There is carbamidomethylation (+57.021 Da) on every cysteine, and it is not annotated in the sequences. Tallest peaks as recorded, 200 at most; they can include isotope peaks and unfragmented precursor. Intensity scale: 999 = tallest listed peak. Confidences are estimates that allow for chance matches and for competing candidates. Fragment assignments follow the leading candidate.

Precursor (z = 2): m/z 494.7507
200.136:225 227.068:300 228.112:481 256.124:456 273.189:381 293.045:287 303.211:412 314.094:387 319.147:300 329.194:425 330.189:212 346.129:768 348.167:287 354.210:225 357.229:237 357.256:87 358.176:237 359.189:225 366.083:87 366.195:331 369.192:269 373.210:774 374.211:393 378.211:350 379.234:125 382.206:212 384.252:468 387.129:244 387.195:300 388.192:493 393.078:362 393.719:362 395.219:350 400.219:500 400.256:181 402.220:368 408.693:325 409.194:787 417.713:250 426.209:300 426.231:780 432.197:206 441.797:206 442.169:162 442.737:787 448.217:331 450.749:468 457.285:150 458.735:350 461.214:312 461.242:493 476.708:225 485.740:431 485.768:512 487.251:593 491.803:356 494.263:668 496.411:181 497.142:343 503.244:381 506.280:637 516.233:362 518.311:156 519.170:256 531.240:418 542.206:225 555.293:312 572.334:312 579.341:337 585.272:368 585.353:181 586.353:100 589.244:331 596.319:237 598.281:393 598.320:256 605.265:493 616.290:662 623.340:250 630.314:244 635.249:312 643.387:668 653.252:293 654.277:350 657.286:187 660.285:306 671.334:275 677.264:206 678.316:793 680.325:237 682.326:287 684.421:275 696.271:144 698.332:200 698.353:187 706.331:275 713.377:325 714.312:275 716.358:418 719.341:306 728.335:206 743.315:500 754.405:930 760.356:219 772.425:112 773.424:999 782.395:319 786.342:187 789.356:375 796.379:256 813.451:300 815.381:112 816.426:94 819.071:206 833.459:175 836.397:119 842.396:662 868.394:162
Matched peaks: 373.210 -> y3, 572.334 -> y5, 643.387 -> y6, 772.425 -> y7, 346.129 -> b3, 616.290 -> b6, 842.396 -> b8, 426.231 -> y4-H2O, 754.405 -> y7-H2O, 598.281 -> b6-H2O, 348.167 -> b7-H2O++, 485.740 -> parent-H2O++, 374.211 -> y3 13C
Ranking:
1) SEEAKAPEK, good
PTMs: none
Elemental formula: C41H69N11O17
Error: -0.4 ppm
Bonds covered: 5 of 8
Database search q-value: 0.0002
Protein: AmpG protein (CCNA_00136, A0A0H3C4J9)
Position in protein: 2-10
Taxon: Caulobacter vibrioides
Order not shown by the fragments: S1-E2, K5-A6, P7-E8

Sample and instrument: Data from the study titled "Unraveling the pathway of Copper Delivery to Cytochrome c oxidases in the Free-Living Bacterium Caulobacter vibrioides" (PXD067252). The sample material stems from Caulobacter vibrioides NA1000. Recorded for this sample: strain: NA1000; material: whole cells. Protein digestion was performed with trypsin. The instrument in this experiment was timsTOF Pro.